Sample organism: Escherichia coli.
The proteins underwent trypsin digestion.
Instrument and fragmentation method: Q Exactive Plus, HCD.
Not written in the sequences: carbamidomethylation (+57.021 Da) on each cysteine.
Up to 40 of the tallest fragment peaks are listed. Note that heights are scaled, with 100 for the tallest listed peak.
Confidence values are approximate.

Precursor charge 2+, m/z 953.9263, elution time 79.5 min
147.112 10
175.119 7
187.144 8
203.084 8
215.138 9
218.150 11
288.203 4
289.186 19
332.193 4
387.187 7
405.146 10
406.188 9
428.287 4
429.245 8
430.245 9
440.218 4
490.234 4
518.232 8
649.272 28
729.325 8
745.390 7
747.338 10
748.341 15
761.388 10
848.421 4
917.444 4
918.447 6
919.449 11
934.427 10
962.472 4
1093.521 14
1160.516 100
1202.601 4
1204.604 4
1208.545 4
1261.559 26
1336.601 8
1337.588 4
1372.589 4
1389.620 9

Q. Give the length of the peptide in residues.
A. Peptide length = 17 residues.

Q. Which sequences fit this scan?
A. AMSDLQTPEWVGADCAR [99%]

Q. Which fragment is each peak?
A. 175.12 y1, 406.19 y3, 649.27 y6, 748.34 y7, 934.43 y8, 1160.52 y10, 1261.56 y11, 1389.62 y12, 203.08 b2, 405.15 b4, 518.23 b5, 747.34 b7, 1372.59 y12-NH3, 729.33 b7-H2O, 490.23 a5

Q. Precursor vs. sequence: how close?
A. The calculated m/z is 953.9247, so the error is +1.6 ppm.